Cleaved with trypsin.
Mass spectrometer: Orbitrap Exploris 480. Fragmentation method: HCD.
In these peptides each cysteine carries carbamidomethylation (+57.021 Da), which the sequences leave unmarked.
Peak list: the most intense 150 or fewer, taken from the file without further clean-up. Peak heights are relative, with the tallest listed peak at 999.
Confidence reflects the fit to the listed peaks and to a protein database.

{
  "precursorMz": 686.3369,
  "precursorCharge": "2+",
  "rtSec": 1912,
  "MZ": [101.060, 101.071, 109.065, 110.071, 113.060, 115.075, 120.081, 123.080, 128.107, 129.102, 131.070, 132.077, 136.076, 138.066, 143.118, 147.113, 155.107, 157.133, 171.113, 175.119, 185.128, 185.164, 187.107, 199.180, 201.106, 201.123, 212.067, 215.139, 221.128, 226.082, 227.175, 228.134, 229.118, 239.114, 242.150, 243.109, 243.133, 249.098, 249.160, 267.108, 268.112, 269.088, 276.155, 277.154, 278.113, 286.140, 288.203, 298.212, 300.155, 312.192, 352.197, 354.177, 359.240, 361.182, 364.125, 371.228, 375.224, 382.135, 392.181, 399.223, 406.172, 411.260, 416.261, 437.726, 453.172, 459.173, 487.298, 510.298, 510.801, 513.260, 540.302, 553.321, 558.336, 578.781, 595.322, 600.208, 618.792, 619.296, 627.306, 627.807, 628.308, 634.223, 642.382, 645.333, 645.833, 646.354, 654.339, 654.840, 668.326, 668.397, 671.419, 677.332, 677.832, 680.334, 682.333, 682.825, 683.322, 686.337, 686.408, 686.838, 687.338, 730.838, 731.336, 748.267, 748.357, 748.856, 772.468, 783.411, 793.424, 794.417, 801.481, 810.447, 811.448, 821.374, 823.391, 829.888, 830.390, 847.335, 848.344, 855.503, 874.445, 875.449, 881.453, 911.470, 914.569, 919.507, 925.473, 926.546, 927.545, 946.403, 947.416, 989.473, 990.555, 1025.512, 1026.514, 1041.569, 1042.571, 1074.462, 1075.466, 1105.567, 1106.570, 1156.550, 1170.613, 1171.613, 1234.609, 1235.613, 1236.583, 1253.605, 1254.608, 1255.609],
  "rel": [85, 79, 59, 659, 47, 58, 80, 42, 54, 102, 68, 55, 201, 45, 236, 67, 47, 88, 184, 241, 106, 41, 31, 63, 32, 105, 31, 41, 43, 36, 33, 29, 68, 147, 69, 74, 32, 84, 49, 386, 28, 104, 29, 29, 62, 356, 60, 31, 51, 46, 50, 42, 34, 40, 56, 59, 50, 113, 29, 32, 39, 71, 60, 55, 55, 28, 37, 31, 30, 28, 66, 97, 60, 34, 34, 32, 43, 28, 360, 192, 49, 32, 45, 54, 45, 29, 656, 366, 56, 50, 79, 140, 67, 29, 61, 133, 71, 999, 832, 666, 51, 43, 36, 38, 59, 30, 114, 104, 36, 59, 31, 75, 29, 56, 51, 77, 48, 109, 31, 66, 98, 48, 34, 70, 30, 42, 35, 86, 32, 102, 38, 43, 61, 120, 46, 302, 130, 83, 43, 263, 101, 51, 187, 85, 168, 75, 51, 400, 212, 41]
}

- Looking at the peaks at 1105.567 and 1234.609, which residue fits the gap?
  Delta = 129.042; match: glutamate (E) (residue mass 129.043).

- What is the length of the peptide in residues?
  12 residues.

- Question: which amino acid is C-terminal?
  R (arginine).

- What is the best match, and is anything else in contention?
  HEDSMTLAQALR
Probability: 99%

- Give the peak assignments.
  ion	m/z
y1 +R	175.119
y2 +L	288.203
y3 +A	359.240
y4 +Q	487.298
y5 +A	558.336
y6 +L	671.419
y7 +T	772.468
y10 +DSM	1105.567
y11 +E	1234.609
b2 +HE	267.108
b3 +D	382.135
b5 +SM	600.208
b2-H2O	249.098
b3-H2O	364.125
a2	239.114
prec-H2O^2	677.332
prec^2	686.337
imm Q	101.071
imm H	110.071
b2 isotope	268.112
prec-H2O^2 isotope	677.832
prec^2 isotope	686.838
prec^2 2nd isotope	687.338
y10 isotope	1106.570
y11 isotope	1235.613